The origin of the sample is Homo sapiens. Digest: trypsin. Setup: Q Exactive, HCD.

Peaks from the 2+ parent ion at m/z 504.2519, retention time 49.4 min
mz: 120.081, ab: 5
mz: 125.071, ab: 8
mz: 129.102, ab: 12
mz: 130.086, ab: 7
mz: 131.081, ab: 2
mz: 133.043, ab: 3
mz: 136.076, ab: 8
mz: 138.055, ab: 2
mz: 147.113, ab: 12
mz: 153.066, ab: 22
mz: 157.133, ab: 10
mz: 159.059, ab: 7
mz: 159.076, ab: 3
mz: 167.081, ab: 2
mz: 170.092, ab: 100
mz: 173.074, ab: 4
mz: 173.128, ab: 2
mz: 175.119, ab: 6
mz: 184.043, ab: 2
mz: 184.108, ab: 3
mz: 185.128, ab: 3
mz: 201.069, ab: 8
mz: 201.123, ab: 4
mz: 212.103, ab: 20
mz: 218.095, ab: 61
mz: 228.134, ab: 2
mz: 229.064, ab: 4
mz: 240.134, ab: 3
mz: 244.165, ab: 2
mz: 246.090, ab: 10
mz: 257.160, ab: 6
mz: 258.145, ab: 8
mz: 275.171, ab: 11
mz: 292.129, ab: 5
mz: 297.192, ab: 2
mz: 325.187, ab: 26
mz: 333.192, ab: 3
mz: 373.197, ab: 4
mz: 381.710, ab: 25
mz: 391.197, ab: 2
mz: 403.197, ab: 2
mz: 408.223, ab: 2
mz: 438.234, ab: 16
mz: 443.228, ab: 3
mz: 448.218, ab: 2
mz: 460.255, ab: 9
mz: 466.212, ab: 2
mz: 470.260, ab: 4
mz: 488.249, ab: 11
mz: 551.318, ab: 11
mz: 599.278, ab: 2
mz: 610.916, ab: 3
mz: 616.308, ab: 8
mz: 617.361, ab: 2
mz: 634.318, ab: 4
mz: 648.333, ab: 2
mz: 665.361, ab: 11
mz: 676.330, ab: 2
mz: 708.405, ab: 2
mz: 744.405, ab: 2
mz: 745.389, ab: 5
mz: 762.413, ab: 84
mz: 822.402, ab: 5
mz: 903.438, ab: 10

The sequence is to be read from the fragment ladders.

Since the precursor at m/z 504.2519 has charge 2+, its neutral mass is 1006.489 Da.

In the y series, reading runs from the C-terminus and begins at water plus a proton (19.018):
y1 147.113: +128.095 = K
y2 275.171: +128.058 = Q
y3 438.234: +163.063 = Y
y4 551.318: +113.084 = L/I
y5 665.361: +114.043 = N
y6 762.413: +97.052 = P
The gap from the last y ion to the whole peptide (MH+) is 245.08, which corresponds to a gap that may be M + N (this step gives no order)

Combined: <gap 245.08>PNLYQK. These steps give only the mass of each gap. Mass does not tell L from I, so L stands for either.

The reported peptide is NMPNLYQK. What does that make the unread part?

- NM: calculated 245.083, observed 245.08
Total: 1006.491 Da calculated, 1006.489 Da from the precursor.

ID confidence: secure
What each peak is:
y1-H2O	129.102
y1-NH3	130.086
imm(Y)	136.076
y1	147.113
PN-CO internal	184.108
PN internal	212.103
a2	218.095
NL internal	228.134
b2-NH3	229.064
b2	246.090
y2-H2O	257.160
y2-NH3	258.145
y2	275.171
YQ internal	292.129
PNL internal	325.187
y6-NH3++	373.197
y6++	381.710
NLY internal	391.197
y3	438.234
PNLY internal	488.249
y4	551.318
PNLYQ internal	616.308
y5-NH3	648.333
y5	665.361
y6-NH3	745.389
y6	762.413